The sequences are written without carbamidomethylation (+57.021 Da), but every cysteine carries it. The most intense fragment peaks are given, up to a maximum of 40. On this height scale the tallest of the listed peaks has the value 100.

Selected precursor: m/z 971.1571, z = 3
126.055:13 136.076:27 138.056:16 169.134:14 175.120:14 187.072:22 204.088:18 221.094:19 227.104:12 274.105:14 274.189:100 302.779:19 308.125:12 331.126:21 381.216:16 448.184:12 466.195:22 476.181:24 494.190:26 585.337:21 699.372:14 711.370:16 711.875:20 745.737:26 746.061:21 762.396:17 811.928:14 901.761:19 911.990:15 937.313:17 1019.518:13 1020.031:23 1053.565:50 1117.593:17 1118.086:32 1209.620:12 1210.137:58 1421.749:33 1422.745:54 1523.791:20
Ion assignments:
* 175.120 = y(1) +R
* 274.189 = y(2) +V
* 585.337 = y(5) +PVD
* 699.372 = y(6) +N
* 1053.565 = y(9) +PEK
* 1421.749 = y(13)
* 711.370 = y(13)++
* 1019.518 = y(19)++
* 1117.593 = y(21)++ +PV
* 1209.620 = y(23)++ +PS
* 221.094 = b(2) +YG
* 308.125 = b(3) +S
* 494.190 = b(5) +GE
* 476.181 = b(5)-H2O
* 466.195 = a(5)
* 187.072 = int. GE
* 227.104 = int. EP
* 274.105 = int. SGE
* 331.126 = int. GSGE
* 381.216 = int. PSPV
* 136.076 = Y immonium
* 711.875 = y(13)++ 13C
* 1118.086 = y(21)++ 13C
* 1422.745 = y(13) 13C
Best match: YGSGEPSPVSETVVTPEAAPEKNPVDVR
Confidence: 0.90
Elemental formula: C126H199N33O46
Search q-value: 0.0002

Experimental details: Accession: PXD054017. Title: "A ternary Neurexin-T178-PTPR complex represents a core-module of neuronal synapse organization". The study's record names Mus musculus and Rattus norvegicus. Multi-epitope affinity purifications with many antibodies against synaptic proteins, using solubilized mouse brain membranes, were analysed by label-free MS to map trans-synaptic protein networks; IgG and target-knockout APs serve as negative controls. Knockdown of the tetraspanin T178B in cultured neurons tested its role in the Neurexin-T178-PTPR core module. The proteins underwent trypsin digestion. Fragmented using HCD.